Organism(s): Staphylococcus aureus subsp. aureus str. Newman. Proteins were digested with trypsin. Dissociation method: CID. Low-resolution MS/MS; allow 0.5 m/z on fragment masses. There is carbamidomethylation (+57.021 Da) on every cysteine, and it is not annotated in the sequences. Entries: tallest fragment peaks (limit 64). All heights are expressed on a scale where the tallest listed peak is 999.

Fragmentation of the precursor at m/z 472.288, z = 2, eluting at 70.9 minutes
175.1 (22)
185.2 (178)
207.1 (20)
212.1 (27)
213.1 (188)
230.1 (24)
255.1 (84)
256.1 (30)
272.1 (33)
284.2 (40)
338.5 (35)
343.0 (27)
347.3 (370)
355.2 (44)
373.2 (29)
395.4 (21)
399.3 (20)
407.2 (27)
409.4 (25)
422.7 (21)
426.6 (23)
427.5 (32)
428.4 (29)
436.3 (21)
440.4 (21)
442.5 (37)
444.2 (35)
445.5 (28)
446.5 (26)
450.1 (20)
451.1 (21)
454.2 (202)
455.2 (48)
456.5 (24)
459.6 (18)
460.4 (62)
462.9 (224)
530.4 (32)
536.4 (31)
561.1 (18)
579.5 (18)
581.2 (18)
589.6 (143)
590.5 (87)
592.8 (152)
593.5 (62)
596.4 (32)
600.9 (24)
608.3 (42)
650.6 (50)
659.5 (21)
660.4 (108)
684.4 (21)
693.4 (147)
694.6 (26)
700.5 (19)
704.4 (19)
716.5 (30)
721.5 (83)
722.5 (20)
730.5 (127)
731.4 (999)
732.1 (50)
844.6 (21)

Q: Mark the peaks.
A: 660.4 is y6+, 731.4 is y7+ +A, 844.6 is y8+ +I, 213.1 is b2+ +VI, 284.2 is b3+ +A, 355.2 is b4+ +A, 684.4 is b7-H2O+, 185.2 is a2+

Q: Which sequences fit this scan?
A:
* VIAASLFSK(+8)	98%

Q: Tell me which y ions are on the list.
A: y6, y7 and y8.

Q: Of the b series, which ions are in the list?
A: b2, b3 and b4.

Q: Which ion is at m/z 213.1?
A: What appears at m/z 213.1 is b2+, namely the first 2 residues (VI), charge 1+.

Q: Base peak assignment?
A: Identity of m/z 731.4: y7+ - the last 7 residues (AASLFSK), charge 1+.